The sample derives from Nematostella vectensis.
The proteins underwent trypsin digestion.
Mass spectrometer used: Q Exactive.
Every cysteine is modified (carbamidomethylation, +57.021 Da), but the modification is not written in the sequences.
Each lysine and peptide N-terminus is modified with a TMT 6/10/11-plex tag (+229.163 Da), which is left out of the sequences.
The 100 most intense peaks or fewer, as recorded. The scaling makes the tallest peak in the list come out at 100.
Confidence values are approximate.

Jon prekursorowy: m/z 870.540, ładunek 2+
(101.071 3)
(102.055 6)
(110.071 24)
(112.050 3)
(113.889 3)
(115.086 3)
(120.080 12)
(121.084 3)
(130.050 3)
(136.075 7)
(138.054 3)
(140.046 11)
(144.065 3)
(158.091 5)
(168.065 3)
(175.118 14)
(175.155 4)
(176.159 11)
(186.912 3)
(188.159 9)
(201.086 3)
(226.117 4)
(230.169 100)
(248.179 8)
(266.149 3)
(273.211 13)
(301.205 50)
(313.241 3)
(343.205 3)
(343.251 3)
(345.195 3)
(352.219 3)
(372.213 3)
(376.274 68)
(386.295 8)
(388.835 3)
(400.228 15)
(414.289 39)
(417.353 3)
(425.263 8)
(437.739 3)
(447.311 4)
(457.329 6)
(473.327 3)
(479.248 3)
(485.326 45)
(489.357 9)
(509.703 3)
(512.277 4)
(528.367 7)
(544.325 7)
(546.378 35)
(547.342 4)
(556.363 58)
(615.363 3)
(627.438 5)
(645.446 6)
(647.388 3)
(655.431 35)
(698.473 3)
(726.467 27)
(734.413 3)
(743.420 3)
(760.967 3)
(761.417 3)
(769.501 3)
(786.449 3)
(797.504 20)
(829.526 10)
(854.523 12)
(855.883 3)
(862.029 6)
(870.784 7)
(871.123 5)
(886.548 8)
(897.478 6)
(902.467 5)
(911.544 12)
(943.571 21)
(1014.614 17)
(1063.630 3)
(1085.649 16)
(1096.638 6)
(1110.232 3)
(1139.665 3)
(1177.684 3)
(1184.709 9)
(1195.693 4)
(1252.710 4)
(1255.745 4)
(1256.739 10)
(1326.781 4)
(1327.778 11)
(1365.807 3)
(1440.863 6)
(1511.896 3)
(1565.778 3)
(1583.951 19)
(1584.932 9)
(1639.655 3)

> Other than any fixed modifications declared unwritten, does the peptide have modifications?
No modification to report.

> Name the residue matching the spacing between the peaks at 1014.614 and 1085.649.
It works out to 71.035, which fits alanine (A) (residue mass 71.037).

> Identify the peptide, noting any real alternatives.
ALAAVAAGGPSVGIK (firm, 99%)

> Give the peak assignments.
mz,ion
230.169,tag ion
376.274,y(1)
556.363,b(4)
301.205,b(1)
485.326,b(3)
414.289,b(2)
655.431,b(5)
546.378,y(3)
726.467,b(6)
943.571,y(8)
797.504,b(7)
1014.614,y(9)
1085.649,y(10)
273.211,a(1)
911.544,b(9)
854.523,b(8)
829.526,y(6)
1184.709,y(11)
489.357,y(2)
886.548,y(7)
386.295,a(2)
528.367,y(3)-18
645.446,y(4)
862.029,parent-17(2+)
457.329,a(3)
627.438,y(4)-18
1326.781,y(13)
1255.745,y(12)
698.473,a(6)

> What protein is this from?
Proteasome subunit alpha type (NEMVEDRAFT_v1g165493, A7S263), residues 24 to 38.

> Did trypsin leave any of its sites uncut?
There are none.

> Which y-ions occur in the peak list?
y1, y2, y3, y4, y6, y7, y8, y9, y10, y11, y12 and y13.

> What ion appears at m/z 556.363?
m/z 556.363 is due to b(4), that is, the first 4 residues (ALAA), charge 1+.